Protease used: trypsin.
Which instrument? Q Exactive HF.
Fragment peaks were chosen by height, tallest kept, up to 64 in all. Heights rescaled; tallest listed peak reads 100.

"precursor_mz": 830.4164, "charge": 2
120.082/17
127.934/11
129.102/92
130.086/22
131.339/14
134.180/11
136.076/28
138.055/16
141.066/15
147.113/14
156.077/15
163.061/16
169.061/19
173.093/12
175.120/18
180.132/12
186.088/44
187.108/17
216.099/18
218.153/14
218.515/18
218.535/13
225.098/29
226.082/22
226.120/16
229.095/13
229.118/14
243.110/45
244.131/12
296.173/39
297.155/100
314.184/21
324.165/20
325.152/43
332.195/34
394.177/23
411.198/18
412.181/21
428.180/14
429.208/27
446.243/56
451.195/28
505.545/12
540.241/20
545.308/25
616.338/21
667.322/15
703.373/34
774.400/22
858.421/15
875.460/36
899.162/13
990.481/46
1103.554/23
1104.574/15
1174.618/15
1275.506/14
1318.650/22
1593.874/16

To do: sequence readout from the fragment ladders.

The precursor m/z of 830.4164 at charge 2+ translates to a neutral mass of 1658.818 Da.

y-ion series, C-terminus onward, starting at 19.018 (water plus a proton):
y1 147.113: +128.095 = K
y2 218.153: +71.040 = A
y3 332.195: +114.042 = N
y4 446.243: +114.048 = N
y5 545.308: +99.065 = V
y6 616.338: +71.030 = A
y7 703.373: +87.035 = S
y8 774.400: +71.027 = A
y9 875.460: +101.060 = T
y10 990.481: +115.021 = D
y11 1103.554: +113.073 = L/I
y ion 1318.650: +215.096 = tentatively N + T, or Q + S, order unknown
From the final y ion to the whole peptide (MH+): 341.18 = residues not identified by this step

b ions read from the N-terminal end; the starting point is a proton (1.007):
b2 186.088: +185.081 = tentatively A + N, or G + Q, order unknown
b3 243.110: +57.022 = G
b ion 429.208: +186.098 = tentatively W, or S + V, order unknown

b 243.110 plus y 1318.650 differs from the neutral mass plus two protons by 99.07 = V
b 429.208 plus y 1318.650 differs from the neutral mass plus two protons by 87.03 = S
b 429.208 plus y 1103.554 differs from the neutral mass plus two protons by 128.07 = tentatively Q, or A + G, order unknown

Combined: {185.081}GVS{128.07}LDTASAVNNAK. These steps give only the mass of each gap. Each L may be isoleucine.

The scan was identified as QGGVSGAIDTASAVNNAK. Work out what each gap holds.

The gap of 185.081 is QG, calculated 185.080.
The gap of 128.07 is GA, calculated 128.059.
The peptide's calculated mass is 1658.822 Da.

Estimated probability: 99%
Explained peaks:
129.102	y1-H2O
446.243	y4
990.481	y10
243.110	b3
186.088	b2
325.152	b4-NH3
875.460	y9
332.195	y3
703.373	y7
225.098	b3-H2O
429.208	b5
545.308	y5
1103.554	y11
226.082	b3-NH3
1318.650	y14
130.086	y1-NH3
774.400	y8
314.184	y3-H2O
616.338	y6
412.181	b5-NH3
324.165	b4-H2O
540.241	b7-NH3
169.061	b2-NH3
411.198	b5-H2O
216.099	internal SGA
187.108	internal VS
226.120	internal GVS-H2O
858.421	y9-NH3
1174.618	y12
218.153	y2
147.113	y1
229.118	internal ID
229.095	internal NN
244.131	internal GVS
173.093	internal TA